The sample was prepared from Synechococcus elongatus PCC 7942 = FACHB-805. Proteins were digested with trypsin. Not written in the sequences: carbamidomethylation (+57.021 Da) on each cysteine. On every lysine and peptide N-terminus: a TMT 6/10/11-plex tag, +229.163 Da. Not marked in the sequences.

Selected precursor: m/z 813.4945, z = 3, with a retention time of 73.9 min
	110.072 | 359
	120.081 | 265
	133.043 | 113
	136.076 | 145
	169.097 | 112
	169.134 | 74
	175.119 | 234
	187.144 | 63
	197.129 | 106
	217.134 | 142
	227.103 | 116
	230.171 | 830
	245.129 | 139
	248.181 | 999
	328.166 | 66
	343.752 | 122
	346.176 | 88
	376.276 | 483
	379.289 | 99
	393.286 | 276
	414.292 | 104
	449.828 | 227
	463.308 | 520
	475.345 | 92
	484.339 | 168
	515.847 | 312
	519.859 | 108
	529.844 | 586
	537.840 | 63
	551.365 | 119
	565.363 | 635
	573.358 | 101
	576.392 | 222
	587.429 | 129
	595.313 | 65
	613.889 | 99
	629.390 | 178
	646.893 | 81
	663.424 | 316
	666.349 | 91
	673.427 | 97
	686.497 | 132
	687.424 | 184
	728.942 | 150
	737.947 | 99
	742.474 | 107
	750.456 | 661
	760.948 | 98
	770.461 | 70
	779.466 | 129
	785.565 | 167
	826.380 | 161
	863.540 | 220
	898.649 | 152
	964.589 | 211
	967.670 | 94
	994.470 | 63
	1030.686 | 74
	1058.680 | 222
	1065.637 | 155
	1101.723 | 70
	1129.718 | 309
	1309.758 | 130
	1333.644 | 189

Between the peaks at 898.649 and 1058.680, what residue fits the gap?
Gap: 160.031 | Match: cysteine (C) with carbamidomethylation | Residue mass: 160.031

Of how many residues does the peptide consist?
The peptide is 16 residues long.

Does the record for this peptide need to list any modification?
No reportable modification.

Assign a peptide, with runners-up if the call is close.
1) KVVLCAPFTTLSSLSK (prob. 0.99)

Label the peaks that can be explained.
- 376.276: y1
- 463.308: y2
- 576.392: y3
- 663.424: y4
- 750.456: y5
- 863.540: y6
- 964.589: y7
- 1065.637: y8
- 1309.758: y10
- 587.429: b1
- 686.497: b2
- 343.752: b2^2
- 785.565: b3
- 393.286: b3^2
- 898.649: b4
- 449.828: b4^2
- 1058.680: b5
- 529.844: b5^2
- 1129.718: b6
- 565.363: b6^2
- 613.889: b7^2
- 687.424: b8^2
- 737.947: b9^2
- 728.942: b9-H2O^2
- 779.466: b10-H2O^2
- 1030.686: a5
- 1101.723: a6
- 169.097: internal AP
- 217.134: internal PF-CO
- 245.129: internal PF
- 328.166: internal PFT-H2O
- 346.176: internal PFT
- 120.081: immonium F
- 133.043: immonium C(cam)
- 230.171: whole tag